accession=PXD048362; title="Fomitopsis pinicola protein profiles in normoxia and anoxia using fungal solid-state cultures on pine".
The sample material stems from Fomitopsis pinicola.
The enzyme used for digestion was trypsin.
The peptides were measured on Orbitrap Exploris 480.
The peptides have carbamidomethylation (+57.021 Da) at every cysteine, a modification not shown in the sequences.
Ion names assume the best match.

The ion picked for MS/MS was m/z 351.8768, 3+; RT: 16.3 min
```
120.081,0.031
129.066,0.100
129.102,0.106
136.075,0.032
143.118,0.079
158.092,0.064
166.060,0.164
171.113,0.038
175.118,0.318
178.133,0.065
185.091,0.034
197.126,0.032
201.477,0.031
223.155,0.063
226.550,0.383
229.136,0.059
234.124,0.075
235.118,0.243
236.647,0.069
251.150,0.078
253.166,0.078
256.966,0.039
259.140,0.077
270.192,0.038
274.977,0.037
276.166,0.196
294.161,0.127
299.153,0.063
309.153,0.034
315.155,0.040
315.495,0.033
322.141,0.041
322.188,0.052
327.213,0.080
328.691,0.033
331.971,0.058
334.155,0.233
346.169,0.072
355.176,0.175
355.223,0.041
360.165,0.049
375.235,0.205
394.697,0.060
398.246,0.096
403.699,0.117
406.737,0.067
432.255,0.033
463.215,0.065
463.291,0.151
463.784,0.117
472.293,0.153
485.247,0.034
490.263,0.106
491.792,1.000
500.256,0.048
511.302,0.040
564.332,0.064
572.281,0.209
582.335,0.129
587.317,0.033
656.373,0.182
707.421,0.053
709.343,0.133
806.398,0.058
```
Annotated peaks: 175.118 y1; 276.166 y2; 375.235 y3; 472.293 y4; 236.647 y4^2; 656.373 y6; 328.691 y6^2; 406.737 y7^2; 491.792 y9^2; 129.066 b2; 398.246 b4; 582.335 b6; 158.092 y1-NH3; 259.140 y2-NH3; 564.332 b6-H2O; 143.118 int. GL-CO; 171.113 int. GL; 185.091 int. PS; 197.126 int. PV; 270.192 int. LR; 327.213 int. GLR
Rank 1: AGLRPSPVTR (0.99)
Modified residues: none
Theoretical neutral mass: 1052.6091 Da
Precursor neutral mass: 1052.609 Da
Further peaks fit a co-eluting peptide: LHPHSYFR (3+), giving 251.150 b2; 322.188 y2; 485.247 y3; 572.281 y4; 709.343 y5; 806.398 y6